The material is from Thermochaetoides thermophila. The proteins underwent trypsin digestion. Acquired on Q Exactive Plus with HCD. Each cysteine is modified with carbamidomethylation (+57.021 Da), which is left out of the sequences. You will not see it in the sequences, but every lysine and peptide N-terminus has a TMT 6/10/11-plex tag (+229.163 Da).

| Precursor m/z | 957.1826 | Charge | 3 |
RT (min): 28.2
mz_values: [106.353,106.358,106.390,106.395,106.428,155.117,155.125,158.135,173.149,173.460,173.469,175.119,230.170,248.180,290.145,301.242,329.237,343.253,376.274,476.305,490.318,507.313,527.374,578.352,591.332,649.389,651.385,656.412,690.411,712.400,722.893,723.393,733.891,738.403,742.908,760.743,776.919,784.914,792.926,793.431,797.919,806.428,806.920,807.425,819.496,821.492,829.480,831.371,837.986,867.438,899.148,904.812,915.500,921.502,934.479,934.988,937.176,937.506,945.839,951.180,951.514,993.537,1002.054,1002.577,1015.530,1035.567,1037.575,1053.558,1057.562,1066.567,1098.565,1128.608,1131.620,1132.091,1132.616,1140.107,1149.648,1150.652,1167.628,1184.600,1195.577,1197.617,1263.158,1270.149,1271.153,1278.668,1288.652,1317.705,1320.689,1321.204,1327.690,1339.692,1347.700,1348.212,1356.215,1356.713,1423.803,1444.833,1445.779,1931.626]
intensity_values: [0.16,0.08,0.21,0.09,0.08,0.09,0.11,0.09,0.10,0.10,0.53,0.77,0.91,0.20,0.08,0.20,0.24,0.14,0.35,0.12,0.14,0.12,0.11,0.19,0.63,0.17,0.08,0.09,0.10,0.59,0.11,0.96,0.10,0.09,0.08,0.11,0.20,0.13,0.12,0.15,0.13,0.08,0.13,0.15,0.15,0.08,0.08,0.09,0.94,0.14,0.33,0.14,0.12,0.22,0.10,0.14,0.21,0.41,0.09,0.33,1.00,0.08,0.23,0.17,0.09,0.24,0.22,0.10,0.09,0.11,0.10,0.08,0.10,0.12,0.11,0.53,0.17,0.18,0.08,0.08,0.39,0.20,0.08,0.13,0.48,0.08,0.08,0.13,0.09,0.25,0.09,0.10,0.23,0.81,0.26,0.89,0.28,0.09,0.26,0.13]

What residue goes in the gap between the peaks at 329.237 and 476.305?
Subtraction gives 147.068, which matches the residue mass of phenylalanine (F) (147.068).

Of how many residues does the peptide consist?
It contains 17 residues.

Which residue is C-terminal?
Arginine, i.e. R.

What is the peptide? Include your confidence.
VFDFENVDKWEQNKLDR (very high, 99%)

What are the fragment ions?
175.119,y1
230.170,tag ion
290.145,y2
301.242,a1
329.237,b1
476.305,b2
591.332,b3
738.403,b4
776.919,b9(2+)
829.480,y9-NH3(2+)
837.986,y9(2+)
867.438,b5
934.479,b11(2+)
934.988,b11(2+) isotope
951.180,precursor-H2O(3+)
951.514,precursor-NH3(3+)
993.537,y12-NH3(2+)
1002.054,y12(2+)
1002.577,y6
1057.562,y13-H2O(2+)
1066.567,y13(2+)
1131.620,y7
1132.616,y7 isotope
1140.107,y14(2+)
1195.577,b8
1197.617,y15(2+)
1271.153,y16(2+)
1317.705,y8
1339.692,b16-NH3(2+)
1348.212,b16(2+)

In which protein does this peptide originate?
Phospholipase (CTHT_0038480, G0S8L2, Chaetomium thermophilum), residues 289 to 305.